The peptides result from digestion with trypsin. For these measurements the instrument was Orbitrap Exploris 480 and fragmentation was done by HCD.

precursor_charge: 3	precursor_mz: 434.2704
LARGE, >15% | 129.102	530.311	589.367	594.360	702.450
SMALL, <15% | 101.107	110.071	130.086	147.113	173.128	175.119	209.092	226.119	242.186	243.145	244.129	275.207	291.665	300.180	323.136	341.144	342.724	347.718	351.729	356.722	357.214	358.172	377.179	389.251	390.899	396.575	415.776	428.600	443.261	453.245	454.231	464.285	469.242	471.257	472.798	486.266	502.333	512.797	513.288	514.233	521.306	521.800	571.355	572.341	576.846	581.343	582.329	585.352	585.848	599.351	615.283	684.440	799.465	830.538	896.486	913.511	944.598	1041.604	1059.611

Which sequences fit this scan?
IKDNKLSLNKK
Certainty: 99%

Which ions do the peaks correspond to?
immonium K at 101.107; y1-H2O+ at 129.102; y1-NH3+ at 130.086; y1+ at 147.113; b2+ at 242.186; int NK at 243.145; int KD at 244.129; y2+ at 275.207; b5-NH3++ at 291.665; b5++ at 300.180; y6-H2O++ at 342.724; b6-H2O++ at 347.718; y6++ at 351.729; b6++ at 356.722; b3+ at 357.214; int KDN at 358.172; y3+ at 389.251; y10+++ at 396.575; y7++ at 415.776; precursor-NH3+++ at 428.600; a4+ at 443.261; b4-H2O+ at 453.245; b4-NH3+ at 454.231; y8-NH3++ at 464.285; b4+ at 471.257; y8++ at 472.798; int KDNK at 486.266; y4+ at 502.333; y9-H2O++ at 521.306; y9-NH3++ at 521.800; y9++ at 530.311; y5-H2O+ at 571.355; y5-NH3+ at 572.341; b5-H2O+ at 581.343; b5-NH3+ at 582.329; y10-H2O++ at 585.352; y10-NH3++ at 585.848; y5+ at 589.367; y10++ at 594.360; b5+ at 599.351; y6-H2O+ at 684.440; y6+ at 702.450; b7+ at 799.465; y7+ at 830.538; y8+ at 944.598; y9-H2O+ at 1041.604; y9+ at 1059.611